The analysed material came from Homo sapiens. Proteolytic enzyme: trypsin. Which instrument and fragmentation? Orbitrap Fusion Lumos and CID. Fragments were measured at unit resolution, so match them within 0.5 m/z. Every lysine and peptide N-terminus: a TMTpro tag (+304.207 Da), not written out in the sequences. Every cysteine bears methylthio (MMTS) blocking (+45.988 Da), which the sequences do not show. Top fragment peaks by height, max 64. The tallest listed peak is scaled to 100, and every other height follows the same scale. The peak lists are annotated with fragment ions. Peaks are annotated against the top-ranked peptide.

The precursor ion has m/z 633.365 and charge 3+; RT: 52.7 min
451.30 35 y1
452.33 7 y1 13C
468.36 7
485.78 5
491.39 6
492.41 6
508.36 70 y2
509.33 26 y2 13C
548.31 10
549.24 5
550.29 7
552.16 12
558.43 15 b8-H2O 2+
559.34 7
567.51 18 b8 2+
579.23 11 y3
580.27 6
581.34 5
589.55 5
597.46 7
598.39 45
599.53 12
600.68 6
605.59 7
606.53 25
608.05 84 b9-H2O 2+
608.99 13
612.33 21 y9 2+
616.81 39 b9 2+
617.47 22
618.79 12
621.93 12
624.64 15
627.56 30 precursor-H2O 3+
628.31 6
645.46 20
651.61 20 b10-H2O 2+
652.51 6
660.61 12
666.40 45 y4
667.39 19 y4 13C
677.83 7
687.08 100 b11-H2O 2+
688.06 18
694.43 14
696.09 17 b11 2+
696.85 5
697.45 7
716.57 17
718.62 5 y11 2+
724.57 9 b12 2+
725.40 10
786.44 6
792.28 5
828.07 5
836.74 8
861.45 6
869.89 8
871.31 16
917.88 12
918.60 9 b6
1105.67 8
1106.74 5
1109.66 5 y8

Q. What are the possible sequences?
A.
1) TGVLNENTVSAGK	high

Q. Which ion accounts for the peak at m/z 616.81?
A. Peak at m/z 616.81, assigned b9 2+: the first 9 residues (TGVLNENTV), charge 2+.